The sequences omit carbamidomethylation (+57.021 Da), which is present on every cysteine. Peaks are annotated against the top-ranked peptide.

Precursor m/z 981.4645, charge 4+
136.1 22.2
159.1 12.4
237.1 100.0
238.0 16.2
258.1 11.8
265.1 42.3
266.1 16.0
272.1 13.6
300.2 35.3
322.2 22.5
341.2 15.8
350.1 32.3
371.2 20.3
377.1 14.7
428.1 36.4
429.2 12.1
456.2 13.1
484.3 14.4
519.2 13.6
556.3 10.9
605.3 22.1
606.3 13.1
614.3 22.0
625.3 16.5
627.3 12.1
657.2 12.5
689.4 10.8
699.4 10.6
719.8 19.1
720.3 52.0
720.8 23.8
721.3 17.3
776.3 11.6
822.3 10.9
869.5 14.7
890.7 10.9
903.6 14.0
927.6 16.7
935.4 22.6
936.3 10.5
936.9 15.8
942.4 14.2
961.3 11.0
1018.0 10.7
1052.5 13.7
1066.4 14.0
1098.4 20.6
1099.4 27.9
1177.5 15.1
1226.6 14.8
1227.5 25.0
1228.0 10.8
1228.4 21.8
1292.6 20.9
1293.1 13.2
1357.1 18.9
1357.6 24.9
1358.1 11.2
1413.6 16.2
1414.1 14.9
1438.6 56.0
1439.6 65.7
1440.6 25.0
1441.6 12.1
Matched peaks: 377.1: y3, 605.3: y5, 720.3: y6, 935.4: y8, 1098.4: y9, 1226.6: y10, 1438.6: y12, 719.8: y12^2, 1227.5: y21^2, 1292.6: y22^2, 1357.1: y23^2, 1413.6: y24^2, 265.1: b2, 428.1: b3, 614.3: b4, 237.1: a2, 942.4: b24^3 or y24^3, 136.1: imm. Y, 159.1: imm. W, 429.2: b3 isotope, 936.3: y8 isotope
Potential peptides:
- TYYWLAGELLEETEETKDQAIPDKYNTDVEAMR at M+1 (confidence 55%)
- TYYWLAGELLEETEETKDQ(+0.98)AIPDKYNTDVEAMR (confidence 25%)
Neutral mass: 3921.829 Da (M+1 peak)

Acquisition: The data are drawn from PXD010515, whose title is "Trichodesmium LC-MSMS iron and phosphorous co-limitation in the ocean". The sample was sourced from Trichodesmium erythraeum IMS101. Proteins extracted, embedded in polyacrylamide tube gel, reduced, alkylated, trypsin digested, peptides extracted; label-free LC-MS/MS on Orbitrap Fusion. Sample details: strain: IMS101. Cleavage enzyme: trypsin. Spectrometer: Orbitrap Fusion. Fragments were measured at unit resolution, so match them within 0.5 m/z.